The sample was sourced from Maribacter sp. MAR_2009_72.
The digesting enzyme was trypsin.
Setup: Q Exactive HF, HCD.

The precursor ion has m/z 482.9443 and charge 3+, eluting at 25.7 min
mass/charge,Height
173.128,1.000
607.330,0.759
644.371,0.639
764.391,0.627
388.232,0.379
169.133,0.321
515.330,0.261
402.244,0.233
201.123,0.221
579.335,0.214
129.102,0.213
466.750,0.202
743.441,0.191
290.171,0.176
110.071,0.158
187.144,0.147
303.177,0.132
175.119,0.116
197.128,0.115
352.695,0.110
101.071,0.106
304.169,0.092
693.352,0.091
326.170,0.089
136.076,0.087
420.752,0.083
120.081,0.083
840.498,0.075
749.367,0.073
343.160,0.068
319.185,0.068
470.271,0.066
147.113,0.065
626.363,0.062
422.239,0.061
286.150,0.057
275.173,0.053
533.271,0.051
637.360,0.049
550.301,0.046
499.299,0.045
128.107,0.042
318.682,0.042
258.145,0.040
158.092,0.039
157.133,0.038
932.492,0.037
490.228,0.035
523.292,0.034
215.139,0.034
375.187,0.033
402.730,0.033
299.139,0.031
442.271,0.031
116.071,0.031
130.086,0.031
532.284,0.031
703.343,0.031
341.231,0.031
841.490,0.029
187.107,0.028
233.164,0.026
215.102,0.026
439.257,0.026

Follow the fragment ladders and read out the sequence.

The precursor at m/z 482.9443 with charge 3+ has a neutral mass of 1445.811 Da.

y ions read from the C-terminal end; the starting point is water plus a proton (19.018):
y1 175.119: +156.101 = R
y 303.177: +128.058 = a mass that would fit Q, or A + G
y 402.244: +99.067 = V
y 515.330: +113.086 = L/I
y 644.371: +129.041 = E
y 743.441: +99.070 = V
y 840.498: +97.057 = P
MH+ exceeds the last y ion by 606.32, corresponding to a gap, left open

The b series goes from the N-terminus, and its starting value is a proton (1.007):
b 341.231: +340.224 = a gap, left open
b 470.271: +129.040 = E
b 607.330: +137.059 = H
b 932.492: +325.162 = a gap, left open

Partial sequence: <340.224>EHPVELV<128.058>R. L is written for L/I.

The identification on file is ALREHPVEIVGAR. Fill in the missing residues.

- ALR: calculated 340.222, observed 340.224
- GA: calculated 128.059, observed 128.058
Total: 1445.810 Da calculated, 1445.811 Da from the precursor.

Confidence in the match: secure, 99%
Annotation: immonium H 110.071, a2 157.133, y1-NH3 158.092, internal PV-CO 169.133, y1 175.119, internal PV 197.128, y3-NH3 286.150, y3 303.177, b5++ 304.169, internal PVE 326.170, b3 341.231, b6++ 352.695, y4 402.244, y8++ 420.752, internal PVEI 439.257, b8++ 466.750, b4 470.271, y5 515.330, b9++ 523.292, a5 579.335, b5 607.330, y6-H2O 626.363, y6 644.371, y7 743.441, y8 840.498, b8 932.492